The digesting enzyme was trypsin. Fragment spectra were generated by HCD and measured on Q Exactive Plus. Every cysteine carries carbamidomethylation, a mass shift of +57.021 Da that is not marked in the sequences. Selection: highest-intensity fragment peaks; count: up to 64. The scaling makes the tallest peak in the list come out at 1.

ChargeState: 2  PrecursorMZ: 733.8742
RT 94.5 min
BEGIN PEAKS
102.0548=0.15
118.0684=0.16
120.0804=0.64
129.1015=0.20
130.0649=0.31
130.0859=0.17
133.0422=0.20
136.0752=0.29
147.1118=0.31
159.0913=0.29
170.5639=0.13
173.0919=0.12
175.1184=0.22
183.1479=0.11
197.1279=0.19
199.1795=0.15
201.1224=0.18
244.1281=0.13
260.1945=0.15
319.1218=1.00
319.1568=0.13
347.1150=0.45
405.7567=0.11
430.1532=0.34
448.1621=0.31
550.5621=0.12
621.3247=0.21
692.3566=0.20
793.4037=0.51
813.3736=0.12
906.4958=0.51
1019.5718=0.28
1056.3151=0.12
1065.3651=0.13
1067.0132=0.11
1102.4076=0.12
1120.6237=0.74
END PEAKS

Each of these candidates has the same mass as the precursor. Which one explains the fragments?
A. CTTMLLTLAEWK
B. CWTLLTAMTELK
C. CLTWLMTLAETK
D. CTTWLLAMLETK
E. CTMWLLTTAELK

CWTLLTAMTELK, listed as B. Matching b and y ions: 1 for A, 10 for B, 3 for C, 3 for D and 2 for E.

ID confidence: secure
Ion assignments: 102.05 [imm(E)] | 129.10 [y1-H2O] | 130.09 [y1-NH3] | 133.04 [a1] | 147.11 [y1] | 159.09 [imm(W)] | 173.09 [internal TA] | 260.19 [y2] | 319.12 [a2] | 347.12 [b2] | 430.15 [b3-H2O] | 448.16 [b3] | 621.32 [y5] | 692.36 [y6] | 793.40 [y7] | 906.50 [y8] | 1019.57 [y9] | 1120.62 [y10]